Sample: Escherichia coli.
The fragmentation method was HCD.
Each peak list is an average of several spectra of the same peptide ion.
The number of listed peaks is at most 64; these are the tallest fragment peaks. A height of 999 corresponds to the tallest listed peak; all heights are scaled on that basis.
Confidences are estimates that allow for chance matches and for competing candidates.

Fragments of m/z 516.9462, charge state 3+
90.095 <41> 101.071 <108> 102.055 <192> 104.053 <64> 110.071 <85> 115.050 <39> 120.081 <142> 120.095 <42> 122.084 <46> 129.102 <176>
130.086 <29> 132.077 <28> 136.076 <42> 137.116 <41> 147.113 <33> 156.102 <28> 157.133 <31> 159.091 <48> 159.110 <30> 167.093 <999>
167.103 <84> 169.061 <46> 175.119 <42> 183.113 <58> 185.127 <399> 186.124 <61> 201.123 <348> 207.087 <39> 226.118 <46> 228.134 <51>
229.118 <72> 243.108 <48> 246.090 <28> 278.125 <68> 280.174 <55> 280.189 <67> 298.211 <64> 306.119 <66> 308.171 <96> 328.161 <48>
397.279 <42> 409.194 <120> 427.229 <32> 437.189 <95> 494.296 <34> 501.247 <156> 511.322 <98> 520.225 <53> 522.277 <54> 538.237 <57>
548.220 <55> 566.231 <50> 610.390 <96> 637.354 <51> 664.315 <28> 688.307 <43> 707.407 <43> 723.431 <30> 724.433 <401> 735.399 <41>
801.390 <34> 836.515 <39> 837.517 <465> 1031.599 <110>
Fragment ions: 229.12 (b2 +VE) | 201.12 (a2) | 101.07 (immonium Q) | 102.06 (immonium E) | 110.07 (immonium H)
Leading candidate: VEGGQH(+57.02)LNVNVLR(+57.02)
Estimated confidence: tentative, 55%
Runners-up: TILEELGEIAFWK (speculative, 5%)
Different peptides fit this precursor.